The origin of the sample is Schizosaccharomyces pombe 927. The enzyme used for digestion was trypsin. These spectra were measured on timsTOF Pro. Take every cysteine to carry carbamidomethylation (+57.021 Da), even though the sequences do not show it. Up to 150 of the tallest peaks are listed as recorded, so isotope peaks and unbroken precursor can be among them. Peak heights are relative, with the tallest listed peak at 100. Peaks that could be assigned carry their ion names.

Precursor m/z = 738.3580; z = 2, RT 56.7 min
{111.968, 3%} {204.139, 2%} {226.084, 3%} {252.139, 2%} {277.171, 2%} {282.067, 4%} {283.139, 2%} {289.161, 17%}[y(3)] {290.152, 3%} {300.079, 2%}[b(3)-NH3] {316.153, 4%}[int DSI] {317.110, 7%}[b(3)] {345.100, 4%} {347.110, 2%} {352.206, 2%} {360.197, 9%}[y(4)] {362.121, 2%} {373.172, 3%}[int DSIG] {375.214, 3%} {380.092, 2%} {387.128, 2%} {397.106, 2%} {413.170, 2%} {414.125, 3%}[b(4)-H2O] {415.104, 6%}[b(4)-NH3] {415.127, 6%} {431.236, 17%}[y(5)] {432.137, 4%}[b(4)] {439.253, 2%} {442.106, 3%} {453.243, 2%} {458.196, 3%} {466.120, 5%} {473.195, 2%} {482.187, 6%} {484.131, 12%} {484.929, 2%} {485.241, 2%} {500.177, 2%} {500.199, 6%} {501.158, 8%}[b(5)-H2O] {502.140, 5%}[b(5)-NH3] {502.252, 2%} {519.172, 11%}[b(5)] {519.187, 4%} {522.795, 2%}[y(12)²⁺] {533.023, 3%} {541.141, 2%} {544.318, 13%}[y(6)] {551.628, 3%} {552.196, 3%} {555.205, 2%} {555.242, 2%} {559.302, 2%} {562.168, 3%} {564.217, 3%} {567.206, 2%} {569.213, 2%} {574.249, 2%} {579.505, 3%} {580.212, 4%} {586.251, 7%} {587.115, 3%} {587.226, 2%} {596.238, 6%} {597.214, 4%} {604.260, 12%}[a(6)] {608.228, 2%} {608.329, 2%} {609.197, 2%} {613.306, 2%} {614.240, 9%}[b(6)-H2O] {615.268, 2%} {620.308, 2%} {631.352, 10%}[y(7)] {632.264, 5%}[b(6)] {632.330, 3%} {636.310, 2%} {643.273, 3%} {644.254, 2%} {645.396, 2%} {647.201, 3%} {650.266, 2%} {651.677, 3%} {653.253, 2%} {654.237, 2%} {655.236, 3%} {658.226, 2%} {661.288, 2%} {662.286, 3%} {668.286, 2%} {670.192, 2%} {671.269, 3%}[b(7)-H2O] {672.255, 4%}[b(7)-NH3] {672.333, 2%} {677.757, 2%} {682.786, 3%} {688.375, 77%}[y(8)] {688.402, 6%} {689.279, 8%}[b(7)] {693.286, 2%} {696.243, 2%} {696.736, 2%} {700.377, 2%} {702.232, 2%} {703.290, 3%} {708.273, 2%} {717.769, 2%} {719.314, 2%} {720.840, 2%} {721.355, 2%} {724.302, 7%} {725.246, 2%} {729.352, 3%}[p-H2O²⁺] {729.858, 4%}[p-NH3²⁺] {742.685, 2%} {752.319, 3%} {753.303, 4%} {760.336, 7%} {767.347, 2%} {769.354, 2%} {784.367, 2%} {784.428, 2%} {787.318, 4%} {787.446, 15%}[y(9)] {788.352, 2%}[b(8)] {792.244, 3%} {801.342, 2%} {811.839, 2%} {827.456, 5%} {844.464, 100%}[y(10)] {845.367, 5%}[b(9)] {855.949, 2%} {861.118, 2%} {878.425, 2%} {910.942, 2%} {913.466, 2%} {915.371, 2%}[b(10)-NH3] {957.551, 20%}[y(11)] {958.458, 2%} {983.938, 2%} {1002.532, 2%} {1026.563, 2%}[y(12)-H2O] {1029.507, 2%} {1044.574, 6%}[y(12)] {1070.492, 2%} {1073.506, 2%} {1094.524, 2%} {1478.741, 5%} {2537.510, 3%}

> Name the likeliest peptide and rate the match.
SNDDSIGVGSIAAGGR [confident, 99%]

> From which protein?
Histidine--tRNA ligase, mitochondrial (hts1, O43011), residues 397 to 412.

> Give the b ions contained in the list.
b3, b4, b5, b6, b7, b8 and b9.

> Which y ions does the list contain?
y3, y4, y5, y6, y7, y8, y9, y10, y11 and y12.

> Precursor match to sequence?
Calculated m/z: 738.3579; error: +0.2 ppm.